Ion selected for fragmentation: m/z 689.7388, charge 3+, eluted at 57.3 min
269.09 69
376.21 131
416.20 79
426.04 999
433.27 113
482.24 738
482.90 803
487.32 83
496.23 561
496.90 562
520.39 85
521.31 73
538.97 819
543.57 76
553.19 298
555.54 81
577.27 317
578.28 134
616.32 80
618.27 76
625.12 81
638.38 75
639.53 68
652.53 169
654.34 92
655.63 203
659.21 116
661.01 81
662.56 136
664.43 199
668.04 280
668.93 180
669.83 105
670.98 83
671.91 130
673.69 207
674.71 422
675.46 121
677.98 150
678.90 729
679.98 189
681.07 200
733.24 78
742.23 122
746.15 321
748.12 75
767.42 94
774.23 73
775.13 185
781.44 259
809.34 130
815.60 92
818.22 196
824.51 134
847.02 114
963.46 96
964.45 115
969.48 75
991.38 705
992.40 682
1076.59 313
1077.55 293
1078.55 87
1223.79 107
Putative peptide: [+229.1629]-GEHAILLLPGM[+15.9949]LGSGK[+229.1629]
Estimated confidence: 0.99
Competing matches: none in contention
Modifications: a TMT 6/10/11-plex tag on the N-terminus, oxidation on M11 and a TMT 6/10/11-plex tag on K16
Molecular formula: C87[13C]8H161N21[15N]2O25S
Calculated mass: 2066.1964 Da
Mass error: -0.9 ppm
Source protein: Serine hydrolase BPHL (Bphl, Q8R164)
Location: 59-74
Organism: Mus musculus
Fragment annotation: 376.21: y1 | 426.04: b6²⁺ | 433.27: y2 | 482.24: b7²⁺ | 487.32: y8-H2O²⁺ | 496.23: y8²⁺ | 520.39: y3 | 538.97: b8²⁺ | 553.19: b3 | 577.27: y4 | 578.28: y4 iso1 | 616.32: b10²⁺ | 746.15: b12²⁺ | 774.23: b13²⁺ | 818.22: b14²⁺ | 963.46: b7 | 991.38: y8 | 1076.59: b8

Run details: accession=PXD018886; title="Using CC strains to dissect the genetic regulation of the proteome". Organism of origin: Mus musculus. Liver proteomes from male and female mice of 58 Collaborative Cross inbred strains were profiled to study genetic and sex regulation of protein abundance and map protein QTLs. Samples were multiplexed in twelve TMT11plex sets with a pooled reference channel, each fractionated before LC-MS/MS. Conditions of this sample: material: liver; strain: Collaborative Cross inbred strains (mixed); mixed: 10 Collaborative Cross mice of both sexes plus pooled reference channel. Enzyme: trypsin. Acquisition: CID on Orbitrap Fusion Lumos. Low-resolution MS/MS; allow 0.5 m/z on fragment masses.